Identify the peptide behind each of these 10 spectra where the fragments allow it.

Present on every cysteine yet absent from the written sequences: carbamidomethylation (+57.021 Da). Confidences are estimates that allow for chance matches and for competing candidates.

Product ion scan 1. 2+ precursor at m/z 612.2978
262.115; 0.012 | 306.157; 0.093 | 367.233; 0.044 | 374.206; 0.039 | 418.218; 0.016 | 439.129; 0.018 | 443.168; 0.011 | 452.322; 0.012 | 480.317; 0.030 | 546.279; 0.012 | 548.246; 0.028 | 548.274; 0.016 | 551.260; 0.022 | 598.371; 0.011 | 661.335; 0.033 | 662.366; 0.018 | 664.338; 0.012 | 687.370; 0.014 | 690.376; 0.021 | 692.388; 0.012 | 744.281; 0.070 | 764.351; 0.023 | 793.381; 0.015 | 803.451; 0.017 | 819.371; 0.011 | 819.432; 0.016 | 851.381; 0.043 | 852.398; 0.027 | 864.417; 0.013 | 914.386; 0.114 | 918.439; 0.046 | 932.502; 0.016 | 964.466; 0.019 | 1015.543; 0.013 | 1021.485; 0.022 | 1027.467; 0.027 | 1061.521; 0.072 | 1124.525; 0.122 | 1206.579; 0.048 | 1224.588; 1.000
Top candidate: (+26.02)-IGLAVCYDMR - 40%; other - 60%
Annotated peaks:
914.386  y7
306.157  y2
744.281  y5
918.439  b8
480.317  b5
1027.467  y8
452.322  a5

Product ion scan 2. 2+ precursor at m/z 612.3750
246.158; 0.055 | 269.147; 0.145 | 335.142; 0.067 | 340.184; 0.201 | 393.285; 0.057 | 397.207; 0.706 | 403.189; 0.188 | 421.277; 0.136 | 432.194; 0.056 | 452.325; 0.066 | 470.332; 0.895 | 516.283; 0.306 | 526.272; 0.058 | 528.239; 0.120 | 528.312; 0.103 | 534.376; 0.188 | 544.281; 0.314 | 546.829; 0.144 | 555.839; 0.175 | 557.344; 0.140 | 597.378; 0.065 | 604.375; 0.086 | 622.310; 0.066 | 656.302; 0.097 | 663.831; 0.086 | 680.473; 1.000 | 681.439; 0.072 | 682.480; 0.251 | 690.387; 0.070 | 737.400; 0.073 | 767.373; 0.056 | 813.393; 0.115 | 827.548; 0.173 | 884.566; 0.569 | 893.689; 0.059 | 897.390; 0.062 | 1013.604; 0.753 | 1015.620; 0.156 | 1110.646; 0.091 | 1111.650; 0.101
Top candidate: unknown

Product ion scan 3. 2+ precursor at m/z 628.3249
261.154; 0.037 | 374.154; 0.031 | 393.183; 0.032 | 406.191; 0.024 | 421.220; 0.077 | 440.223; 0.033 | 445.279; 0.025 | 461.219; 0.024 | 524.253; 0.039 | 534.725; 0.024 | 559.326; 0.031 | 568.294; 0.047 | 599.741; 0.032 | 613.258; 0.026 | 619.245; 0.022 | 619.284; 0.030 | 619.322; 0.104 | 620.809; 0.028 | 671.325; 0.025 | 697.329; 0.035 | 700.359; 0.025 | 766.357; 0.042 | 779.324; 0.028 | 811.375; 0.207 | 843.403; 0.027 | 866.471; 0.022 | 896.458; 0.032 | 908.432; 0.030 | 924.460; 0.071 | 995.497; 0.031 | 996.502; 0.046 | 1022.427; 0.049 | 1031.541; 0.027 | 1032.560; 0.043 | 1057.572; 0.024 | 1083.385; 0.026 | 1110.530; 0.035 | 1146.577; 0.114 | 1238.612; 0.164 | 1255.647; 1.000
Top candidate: HST(-18.01)IFENLANK - 65%; HS(-18.01)TIFENLANK - 15%; HSTIFE(-18.01)NLANK - 5%; other - 15%
Protein's organism: Homo sapiens
Annotated peaks (top candidate):
1255.647  p
811.375  b7
619.322  p-H2O^2
421.220  b4
924.460  b8
568.294  b5
261.154  y2
697.329  b6
995.497  b9
559.326  y5
1031.541  y9
445.279  y4
406.191  b7^2

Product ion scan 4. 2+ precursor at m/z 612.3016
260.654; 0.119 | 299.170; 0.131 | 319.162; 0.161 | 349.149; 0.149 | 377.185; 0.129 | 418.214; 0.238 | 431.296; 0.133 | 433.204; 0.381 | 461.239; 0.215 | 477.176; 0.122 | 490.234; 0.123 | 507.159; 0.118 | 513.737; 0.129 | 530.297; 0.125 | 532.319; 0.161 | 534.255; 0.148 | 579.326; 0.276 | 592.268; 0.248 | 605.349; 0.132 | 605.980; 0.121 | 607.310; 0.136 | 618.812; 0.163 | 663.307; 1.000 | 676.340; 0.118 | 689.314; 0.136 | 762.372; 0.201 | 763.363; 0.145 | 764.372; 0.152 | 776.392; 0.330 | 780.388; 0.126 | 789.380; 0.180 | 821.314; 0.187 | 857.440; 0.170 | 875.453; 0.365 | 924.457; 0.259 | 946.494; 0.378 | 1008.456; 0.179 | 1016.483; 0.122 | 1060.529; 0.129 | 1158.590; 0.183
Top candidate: YNALDLTNN(+0.98)GK - 90%
Chemical formula: C52H82N14O20 | Bonds covered: 7 of 10 | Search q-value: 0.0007 | Protein's organism: Homo sapiens | Stretches of unproven order: D5-L6, N9-K11
Annotated peaks:
433.204  y4
946.494  y9
875.453  y8
762.372  y7
857.440  y8-H2O
319.162  y3
349.149  b3
534.255  y5
1060.529  y10

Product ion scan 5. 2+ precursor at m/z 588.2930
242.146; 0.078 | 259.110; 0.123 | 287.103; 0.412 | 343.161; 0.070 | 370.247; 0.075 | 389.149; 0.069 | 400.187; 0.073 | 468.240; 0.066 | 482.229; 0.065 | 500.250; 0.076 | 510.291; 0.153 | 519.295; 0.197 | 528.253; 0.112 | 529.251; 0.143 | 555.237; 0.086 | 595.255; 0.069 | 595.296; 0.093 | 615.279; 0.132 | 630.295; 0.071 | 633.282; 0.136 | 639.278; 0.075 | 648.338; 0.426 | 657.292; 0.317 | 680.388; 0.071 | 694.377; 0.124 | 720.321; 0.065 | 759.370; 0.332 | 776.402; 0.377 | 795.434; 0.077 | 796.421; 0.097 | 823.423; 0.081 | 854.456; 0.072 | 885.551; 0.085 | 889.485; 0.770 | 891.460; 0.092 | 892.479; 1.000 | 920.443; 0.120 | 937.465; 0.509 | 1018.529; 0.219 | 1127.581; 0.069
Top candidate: (+26.02)-MELQEMQLK - 50%; (+26.02)-MEIQEMQLK - 40%; other - 10%
Annotated peaks (top candidate):
889.485  y7
648.338  y5
287.103  b2
776.402  y6
759.370  y6-NH3
657.292  b5
1018.529  y8
519.295  y4
259.110  a2
528.253  b4
370.247  y3-H2O
639.278  b5-H2O
400.187  b3
389.149  internal-QEM

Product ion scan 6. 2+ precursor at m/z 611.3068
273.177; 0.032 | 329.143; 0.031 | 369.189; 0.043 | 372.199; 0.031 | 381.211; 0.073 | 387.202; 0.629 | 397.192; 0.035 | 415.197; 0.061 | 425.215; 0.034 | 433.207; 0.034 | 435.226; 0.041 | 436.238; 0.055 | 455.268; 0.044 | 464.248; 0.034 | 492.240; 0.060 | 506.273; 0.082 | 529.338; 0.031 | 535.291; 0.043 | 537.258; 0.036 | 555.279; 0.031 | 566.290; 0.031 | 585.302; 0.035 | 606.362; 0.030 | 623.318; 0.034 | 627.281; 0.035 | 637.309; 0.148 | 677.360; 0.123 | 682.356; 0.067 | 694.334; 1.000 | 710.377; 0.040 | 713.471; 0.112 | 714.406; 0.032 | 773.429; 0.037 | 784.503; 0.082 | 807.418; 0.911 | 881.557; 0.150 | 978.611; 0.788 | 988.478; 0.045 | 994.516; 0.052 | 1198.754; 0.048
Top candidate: FD(-18.01)GILGMAYPR - 35%; other - 65%
Annotated peaks:
694.334  y6
807.418  y7
387.202  a4
637.309  y5
506.273  y4
381.211  internal-D(-18.01)GIL
415.197  b4
585.302  b6

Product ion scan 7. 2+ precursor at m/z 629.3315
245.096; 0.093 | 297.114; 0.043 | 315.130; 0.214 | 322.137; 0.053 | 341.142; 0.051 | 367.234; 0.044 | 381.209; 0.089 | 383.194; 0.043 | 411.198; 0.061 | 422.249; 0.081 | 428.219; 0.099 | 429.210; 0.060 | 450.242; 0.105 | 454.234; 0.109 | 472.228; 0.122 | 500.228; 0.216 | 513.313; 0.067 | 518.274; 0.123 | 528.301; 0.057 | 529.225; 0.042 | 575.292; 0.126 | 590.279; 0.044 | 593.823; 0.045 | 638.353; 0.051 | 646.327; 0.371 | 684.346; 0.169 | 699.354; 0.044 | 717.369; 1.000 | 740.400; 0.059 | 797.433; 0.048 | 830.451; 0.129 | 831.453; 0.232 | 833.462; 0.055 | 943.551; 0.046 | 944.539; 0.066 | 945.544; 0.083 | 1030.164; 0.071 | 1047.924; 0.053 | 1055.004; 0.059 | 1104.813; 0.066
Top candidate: ADQLIAAGHYAK - 99%
Chemical formula: C56H88N16O17 | Bonds covered: 8 of 11 | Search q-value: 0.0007 | Protein's organism: Homo sapiens | Stretches of unproven order: D2-Q3, Y10-K12
Annotated peaks:
717.369  y7
646.327  y6
315.130  b3
830.451  y8
575.292  y5
518.274  y4
428.219  b4
381.209  y3
740.400  b8
943.551  y9
593.823  y11^2
297.114  b3-H2O

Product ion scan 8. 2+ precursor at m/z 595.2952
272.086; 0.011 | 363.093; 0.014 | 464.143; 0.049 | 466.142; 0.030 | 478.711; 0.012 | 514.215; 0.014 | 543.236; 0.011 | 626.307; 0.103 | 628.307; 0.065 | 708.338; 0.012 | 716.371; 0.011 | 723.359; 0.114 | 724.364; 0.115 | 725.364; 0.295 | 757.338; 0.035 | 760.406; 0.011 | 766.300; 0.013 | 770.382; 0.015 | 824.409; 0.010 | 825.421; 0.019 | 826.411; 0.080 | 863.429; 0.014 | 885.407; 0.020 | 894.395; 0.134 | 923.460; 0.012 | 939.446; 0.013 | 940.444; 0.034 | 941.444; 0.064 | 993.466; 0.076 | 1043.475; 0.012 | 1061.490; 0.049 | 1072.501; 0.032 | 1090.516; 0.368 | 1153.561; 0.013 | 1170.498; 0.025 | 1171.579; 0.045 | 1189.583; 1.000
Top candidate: VPVHDVTDASK with a sodium ion in place of a proton (+21.982 Da); the site is not settled - 90%
Protein's organism: Homo sapiens
Annotated peaks:
1189.583  p
1090.516  y10
894.395  y8
993.466  y9
757.338  y7
1072.501  y10-H2O
885.407  b8
1043.475  b10
543.236  y5

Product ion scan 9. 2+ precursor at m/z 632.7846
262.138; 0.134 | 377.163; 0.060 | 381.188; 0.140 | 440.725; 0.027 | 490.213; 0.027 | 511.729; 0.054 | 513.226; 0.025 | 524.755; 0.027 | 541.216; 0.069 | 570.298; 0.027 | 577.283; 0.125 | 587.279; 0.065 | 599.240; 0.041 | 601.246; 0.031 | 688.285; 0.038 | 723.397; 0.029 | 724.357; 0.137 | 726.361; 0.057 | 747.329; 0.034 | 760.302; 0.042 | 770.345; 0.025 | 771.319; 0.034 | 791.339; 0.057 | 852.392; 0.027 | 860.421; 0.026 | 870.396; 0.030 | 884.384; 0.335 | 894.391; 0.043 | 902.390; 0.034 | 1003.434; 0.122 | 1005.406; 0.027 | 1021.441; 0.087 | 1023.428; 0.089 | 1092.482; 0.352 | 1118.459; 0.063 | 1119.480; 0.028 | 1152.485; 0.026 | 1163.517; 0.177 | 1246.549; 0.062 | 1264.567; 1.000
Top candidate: TAAHCFTVDDK - 99%
Chemical formula: C53H81N15O19S | Bonds covered: 9 of 10 | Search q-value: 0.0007 | Protein's organism: Homo sapiens | Stretches of unproven order: T7-V8
Annotated peaks:
1264.567  p
1092.482  y9
884.384  y7
1163.517  y10
381.188  b4
724.357  y6
262.138  y2
577.283  y5
1003.434  b9
1021.441  y8
541.216  b5
1118.459  b10
377.163  y3
688.285  b6
771.319  b7-H2O
870.396  b8-H2O
513.226  a5

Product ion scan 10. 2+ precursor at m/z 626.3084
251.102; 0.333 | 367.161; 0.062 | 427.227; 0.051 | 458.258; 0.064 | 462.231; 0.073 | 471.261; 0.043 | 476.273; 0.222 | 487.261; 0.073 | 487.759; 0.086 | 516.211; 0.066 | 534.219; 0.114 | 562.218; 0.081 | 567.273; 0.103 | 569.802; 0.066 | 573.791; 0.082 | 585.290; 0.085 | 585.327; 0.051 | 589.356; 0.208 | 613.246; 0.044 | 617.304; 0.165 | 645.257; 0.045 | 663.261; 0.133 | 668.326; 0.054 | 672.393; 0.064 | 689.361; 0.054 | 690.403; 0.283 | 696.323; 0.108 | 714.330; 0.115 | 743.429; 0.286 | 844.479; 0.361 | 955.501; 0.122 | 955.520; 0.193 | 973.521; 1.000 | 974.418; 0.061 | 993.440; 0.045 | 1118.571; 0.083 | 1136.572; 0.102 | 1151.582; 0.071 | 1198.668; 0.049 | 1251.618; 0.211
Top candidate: DYETAT(-18.01)LSEIK - 60%; DYET(-18.01)ATLSEIK - 20%; other - 20%
Annotated peaks (top candidate):
973.521  y9
844.479  y8
251.102  a2
743.429  y7
476.273  y4
1251.618  p
589.356  y5
617.304  p-H2O^2
663.261  b6
955.501  y9-H2O
487.759  y9^2 M+1
1118.571  y10-H2O
562.218  b5-H2O
487.261  y9^2
458.258  y4-H2O
672.393  y6
974.418  b9-H2O
645.257  b6-H2O

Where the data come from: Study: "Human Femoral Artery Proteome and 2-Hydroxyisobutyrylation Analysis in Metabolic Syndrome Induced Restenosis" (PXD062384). Origin (species): Homo sapiens. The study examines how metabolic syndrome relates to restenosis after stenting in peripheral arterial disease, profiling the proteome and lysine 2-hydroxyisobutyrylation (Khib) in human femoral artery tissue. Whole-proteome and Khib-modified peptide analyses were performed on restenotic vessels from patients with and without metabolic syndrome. Proteins were cut into peptides with trypsin. The mass spectrometer used for acquisition was timsTOF Pro. These are deconvoluted peaks, so an ion of higher charge, the precursor included, can appear at its 1+ m/z.